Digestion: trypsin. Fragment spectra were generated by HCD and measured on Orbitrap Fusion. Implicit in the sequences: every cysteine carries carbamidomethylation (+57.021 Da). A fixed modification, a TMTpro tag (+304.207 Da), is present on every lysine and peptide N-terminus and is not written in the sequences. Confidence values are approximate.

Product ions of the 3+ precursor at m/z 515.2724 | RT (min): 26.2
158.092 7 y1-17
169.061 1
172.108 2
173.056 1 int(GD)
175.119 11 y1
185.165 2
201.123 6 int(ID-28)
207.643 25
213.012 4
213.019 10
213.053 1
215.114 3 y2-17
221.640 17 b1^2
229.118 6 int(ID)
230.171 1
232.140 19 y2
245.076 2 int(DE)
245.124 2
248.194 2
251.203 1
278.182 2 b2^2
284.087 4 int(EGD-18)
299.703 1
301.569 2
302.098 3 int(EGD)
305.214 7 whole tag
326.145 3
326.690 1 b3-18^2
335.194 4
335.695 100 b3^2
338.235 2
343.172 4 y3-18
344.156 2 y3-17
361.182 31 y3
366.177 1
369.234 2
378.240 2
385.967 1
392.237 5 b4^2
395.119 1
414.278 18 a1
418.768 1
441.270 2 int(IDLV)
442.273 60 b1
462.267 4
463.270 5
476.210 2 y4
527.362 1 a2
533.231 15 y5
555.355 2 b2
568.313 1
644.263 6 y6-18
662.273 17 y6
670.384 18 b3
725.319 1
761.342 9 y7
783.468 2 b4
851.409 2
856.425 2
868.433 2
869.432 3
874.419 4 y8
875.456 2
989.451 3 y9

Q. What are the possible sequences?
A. HIDLVEGDEGR (confident, 99%)

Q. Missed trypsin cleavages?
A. No, none.